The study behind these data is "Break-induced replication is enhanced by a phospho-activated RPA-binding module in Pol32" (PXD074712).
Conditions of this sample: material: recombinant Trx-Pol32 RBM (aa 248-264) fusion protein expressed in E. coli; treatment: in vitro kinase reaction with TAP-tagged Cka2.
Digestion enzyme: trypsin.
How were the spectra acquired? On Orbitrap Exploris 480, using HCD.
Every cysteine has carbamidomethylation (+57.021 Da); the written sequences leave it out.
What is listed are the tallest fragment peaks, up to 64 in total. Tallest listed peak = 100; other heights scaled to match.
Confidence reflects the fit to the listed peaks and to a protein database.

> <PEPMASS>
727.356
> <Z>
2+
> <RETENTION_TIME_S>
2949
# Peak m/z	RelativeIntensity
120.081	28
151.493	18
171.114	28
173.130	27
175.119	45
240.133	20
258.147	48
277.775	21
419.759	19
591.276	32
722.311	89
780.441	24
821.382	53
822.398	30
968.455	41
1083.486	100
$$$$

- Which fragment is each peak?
  175.119 -> y1+ | 591.276 -> y5+ | 722.311 -> y6+ | 821.382 -> y7+ | 968.455 -> y8+ | 1083.486 -> y9+ | 171.114 -> b2+ | 258.147 -> b3+ | 240.133 -> b3-H2O+ | 120.081 -> immonium F

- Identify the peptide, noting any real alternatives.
  LGSIDFVMSDVDR, very strong

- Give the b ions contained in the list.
  b2 and b3.

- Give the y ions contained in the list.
  y1, y5, y6, y7, y8 and y9.